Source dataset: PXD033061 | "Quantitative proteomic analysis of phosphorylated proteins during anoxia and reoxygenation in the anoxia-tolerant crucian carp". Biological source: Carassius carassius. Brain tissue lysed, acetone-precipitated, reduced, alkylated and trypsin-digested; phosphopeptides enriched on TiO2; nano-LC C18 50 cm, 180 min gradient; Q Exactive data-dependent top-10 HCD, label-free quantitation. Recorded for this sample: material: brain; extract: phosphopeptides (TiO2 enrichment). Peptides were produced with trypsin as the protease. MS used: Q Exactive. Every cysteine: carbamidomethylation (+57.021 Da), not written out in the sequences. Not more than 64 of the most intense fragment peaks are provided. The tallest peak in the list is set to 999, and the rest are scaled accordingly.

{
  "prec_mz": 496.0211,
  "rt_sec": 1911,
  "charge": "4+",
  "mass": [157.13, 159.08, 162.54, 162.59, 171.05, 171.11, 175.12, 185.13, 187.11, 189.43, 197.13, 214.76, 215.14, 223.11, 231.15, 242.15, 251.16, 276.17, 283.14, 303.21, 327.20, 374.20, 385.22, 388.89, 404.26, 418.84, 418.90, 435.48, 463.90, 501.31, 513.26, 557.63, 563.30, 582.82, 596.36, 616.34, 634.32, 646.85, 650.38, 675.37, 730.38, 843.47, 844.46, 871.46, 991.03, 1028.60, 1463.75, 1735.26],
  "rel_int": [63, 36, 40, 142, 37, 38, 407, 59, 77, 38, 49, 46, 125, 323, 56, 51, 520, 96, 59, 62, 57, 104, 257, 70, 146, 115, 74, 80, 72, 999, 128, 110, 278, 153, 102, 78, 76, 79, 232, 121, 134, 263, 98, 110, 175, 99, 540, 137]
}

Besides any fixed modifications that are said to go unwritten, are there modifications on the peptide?
No modification to report.

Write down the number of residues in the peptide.
Length: 17 residues.

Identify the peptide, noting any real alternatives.
  FKEINNAHAILNDPTKR (prob. 99%)

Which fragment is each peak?
501.31 y4 | 1463.75 y13 | 251.16 y4++ | 175.12 y1 | 843.47 y7 | 582.82 y10++ | 404.26 y3 | 730.38 y6 | 513.26 b9++ | 675.37 y12++ | 844.46 y15-H2O++ | 276.17 b2 | 616.34 y5 | 388.89 y10+++ | 157.13 int AI-CO | 303.21 y2 | 185.13 int AI | 327.20 int PTK | 242.15 y4-H2O++

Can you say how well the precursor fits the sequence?
Error in ppm: +0.6 (calculated m/z 496.0208).

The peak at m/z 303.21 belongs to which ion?
The signal at m/z 303.21 is annotated y2: the last 2 residues (KR), charge 1+.

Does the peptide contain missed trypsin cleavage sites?
The missed-cleavage count is 2, with no cut after K2 and K16.